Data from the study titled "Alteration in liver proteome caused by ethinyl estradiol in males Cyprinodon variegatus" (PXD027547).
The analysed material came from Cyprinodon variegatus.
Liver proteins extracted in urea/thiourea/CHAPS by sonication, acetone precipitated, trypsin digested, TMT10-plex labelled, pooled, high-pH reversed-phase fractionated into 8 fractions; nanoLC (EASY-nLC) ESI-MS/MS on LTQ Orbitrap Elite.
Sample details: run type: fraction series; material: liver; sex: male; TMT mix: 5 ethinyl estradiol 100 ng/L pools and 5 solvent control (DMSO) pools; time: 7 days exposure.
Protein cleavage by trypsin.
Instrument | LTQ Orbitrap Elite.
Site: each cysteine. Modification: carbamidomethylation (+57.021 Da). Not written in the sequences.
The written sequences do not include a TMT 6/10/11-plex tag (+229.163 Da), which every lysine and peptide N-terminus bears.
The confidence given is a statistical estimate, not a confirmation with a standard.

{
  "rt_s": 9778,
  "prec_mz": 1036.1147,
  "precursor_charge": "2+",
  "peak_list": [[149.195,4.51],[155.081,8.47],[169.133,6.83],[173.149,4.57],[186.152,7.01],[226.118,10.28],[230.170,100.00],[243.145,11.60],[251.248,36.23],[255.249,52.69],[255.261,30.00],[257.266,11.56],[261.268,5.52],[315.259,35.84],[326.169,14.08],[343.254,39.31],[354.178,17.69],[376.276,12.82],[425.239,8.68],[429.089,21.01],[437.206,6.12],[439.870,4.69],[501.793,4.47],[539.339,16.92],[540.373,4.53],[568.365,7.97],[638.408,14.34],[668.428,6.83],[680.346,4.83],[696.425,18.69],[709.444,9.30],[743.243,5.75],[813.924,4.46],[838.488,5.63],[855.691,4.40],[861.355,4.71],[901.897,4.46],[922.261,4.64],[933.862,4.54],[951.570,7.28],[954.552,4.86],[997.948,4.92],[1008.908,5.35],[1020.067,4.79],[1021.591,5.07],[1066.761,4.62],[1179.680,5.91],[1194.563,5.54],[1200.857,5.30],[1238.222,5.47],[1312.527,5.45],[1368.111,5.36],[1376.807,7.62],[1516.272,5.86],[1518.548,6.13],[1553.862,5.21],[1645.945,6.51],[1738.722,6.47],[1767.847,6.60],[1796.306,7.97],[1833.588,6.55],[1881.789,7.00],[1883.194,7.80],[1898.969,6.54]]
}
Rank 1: LPGAQPVEVLEAVYK, probability 99%
Formula: C91[13C]8H161N19[15N]2O26; Theoretical neutral mass: 2070.2131 Da; Precursor error: +0.9 ppm; Bond coverage: 11 of 14; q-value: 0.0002; Precursor neutral mass: 2070.215 Da; Order not fixed by the main ion series: P2-A4, P6-V7
Annotation:
376.276 y(1)
539.339 y(2)
638.408 y(3)
709.444 y(4)
838.488 y(5)
951.570 y(6)
1179.680 y(8)
343.254 b(1)
568.365 b(4)
696.425 b(5)
1021.591 b(8)
315.259 a(1)
540.373 a(4)
668.428 a(5)
226.118 int(PGA)
326.169 int(PVE)
354.178 int(PGAQ)
425.239 int(PVEV)
230.170 tag ion